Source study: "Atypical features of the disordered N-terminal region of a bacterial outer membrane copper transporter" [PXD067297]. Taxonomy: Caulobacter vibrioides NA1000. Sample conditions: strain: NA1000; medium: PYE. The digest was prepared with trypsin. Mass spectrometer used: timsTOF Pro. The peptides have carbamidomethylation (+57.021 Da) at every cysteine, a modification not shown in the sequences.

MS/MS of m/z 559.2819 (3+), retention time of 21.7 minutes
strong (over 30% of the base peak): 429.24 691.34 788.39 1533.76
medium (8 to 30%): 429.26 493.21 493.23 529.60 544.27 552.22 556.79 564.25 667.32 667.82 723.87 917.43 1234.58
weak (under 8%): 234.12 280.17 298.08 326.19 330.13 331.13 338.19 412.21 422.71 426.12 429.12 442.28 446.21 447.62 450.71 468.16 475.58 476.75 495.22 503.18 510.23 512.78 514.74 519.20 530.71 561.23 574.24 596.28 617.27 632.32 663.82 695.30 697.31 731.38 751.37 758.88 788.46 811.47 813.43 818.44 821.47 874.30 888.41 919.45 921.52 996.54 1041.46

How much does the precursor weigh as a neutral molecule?
1674.824 Da, found by subtracting 1.00728 from the m/z and multiplying the difference by 3.

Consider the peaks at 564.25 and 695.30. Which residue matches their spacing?
The spacing comes out at 131.05. That corresponds to methionine (M), residue mass 131.04.

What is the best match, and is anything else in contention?
AASLVRPTGQMAASCR
ID confidence: 99%

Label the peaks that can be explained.
y5 at 564.25; y6 at 695.30; y11 at 1234.58; y12 2+ at 667.32; y13 2+ at 723.87; y14 at 1533.76; b11 2+ at 556.79; b15 2+ at 751.37; y14-NH3 2+ at 758.88